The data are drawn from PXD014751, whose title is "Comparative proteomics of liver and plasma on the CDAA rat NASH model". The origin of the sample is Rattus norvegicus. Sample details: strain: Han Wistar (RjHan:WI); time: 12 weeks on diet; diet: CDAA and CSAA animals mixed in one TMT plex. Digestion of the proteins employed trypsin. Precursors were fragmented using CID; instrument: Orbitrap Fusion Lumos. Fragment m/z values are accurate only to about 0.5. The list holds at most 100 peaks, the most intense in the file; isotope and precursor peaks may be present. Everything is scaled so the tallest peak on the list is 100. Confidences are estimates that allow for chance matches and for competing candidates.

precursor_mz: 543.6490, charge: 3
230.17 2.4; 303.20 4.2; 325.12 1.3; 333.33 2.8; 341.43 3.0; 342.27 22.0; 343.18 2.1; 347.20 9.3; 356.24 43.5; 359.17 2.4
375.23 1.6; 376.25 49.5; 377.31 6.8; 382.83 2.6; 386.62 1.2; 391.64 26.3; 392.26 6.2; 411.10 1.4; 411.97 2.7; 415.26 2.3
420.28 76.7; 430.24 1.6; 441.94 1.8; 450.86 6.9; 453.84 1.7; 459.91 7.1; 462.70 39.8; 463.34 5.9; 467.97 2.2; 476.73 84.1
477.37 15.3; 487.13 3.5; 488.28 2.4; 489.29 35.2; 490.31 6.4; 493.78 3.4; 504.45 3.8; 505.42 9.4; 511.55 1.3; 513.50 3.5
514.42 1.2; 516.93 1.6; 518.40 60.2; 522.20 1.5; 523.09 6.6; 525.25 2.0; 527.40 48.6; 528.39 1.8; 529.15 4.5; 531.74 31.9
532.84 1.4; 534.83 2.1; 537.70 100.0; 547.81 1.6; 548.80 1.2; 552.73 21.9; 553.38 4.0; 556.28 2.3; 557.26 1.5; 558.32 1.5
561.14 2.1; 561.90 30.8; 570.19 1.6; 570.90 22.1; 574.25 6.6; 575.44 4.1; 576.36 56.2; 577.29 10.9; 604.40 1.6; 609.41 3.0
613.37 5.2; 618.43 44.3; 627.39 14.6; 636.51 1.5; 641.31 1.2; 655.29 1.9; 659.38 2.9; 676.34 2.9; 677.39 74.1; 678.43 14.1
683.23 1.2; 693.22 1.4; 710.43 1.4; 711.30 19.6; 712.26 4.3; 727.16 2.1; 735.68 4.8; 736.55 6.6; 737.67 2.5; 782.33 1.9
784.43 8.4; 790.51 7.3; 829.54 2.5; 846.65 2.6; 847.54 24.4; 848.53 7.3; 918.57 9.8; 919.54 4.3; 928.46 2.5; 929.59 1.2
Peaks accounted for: 376.25 y1, 489.29 y2, 576.36 y3, 677.39 y4, 790.51 y5, 847.54 y6, 918.57 y7, 459.91 y7++, 574.25 b3, 711.30 b4, 356.24 b4++, 391.64 b5++, 420.28 b6++, 476.73 b7++, 527.40 b8++, 570.90 b9++, 659.38 y4-H2O, 556.28 b3-H2O, 518.40 b8-H2O++, 561.90 b9-H2O++, 618.43 b10-H2O++, 537.70 precursor-H2O+++, 377.31 y1 isotope, 490.31 y2 isotope, 577.29 y3 isotope, 678.43 y4 isotope, 712.26 b4 isotope, 848.53 y6 isotope, 919.54 y7 isotope
Likeliest peptide: [+229.1629]-EQSHAGLTSLK[+229.1629]
Confidence: very high
Elemental formula: C65[13C]8H123N17[15N]2O22
Mass error: -2.9 ppm
Explained intensity: 73%
Bond coverage: 8 of 10
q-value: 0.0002